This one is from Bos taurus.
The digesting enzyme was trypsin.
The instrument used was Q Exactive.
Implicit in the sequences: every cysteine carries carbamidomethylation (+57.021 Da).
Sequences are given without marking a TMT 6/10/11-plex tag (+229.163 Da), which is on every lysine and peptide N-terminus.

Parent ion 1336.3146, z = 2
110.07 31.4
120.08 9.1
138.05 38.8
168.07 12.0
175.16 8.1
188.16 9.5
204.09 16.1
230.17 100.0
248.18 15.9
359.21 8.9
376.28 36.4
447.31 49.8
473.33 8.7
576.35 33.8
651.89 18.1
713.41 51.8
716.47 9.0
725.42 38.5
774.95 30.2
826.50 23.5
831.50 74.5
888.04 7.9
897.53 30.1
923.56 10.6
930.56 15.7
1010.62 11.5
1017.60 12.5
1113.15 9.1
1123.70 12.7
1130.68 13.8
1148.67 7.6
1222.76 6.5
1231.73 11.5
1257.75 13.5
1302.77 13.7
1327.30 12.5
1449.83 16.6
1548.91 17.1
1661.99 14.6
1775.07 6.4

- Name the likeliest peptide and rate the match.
  - EKDVSLTAFVLIALHEAK (0.90)

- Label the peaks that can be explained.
  imm. H	110.07
imm. F	120.08
intact tag	230.17
b1	359.21
y1	376.28
y2	447.31
y3	576.35
y4	713.41
b2	716.47
b9^2	725.42
b10^2	774.95
y5	826.50
b3	831.50
b12^2	888.04
y6	897.53
b13^2	923.56
b4	930.56
y7	1010.62
b5	1017.60
b16^2	1113.15
y8	1123.70
b6	1130.68
b17^2	1148.67
b7	1231.73
b8	1302.77
precursor-18^2	1327.30
b9	1449.83
b10	1548.91
b11	1661.99
b12	1775.07

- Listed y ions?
  y1, y2, y3, y4, y5, y6, y7 and y8.

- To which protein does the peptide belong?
  Complement C3 (C3, Q2UVX4), residues 1137 to 1154; number of other genes with the same peptide: 1.

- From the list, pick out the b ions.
  b1, b2, b3, b4, b5, b6, b7, b8, b9, b10, b11, b12, b13, b16 and b17.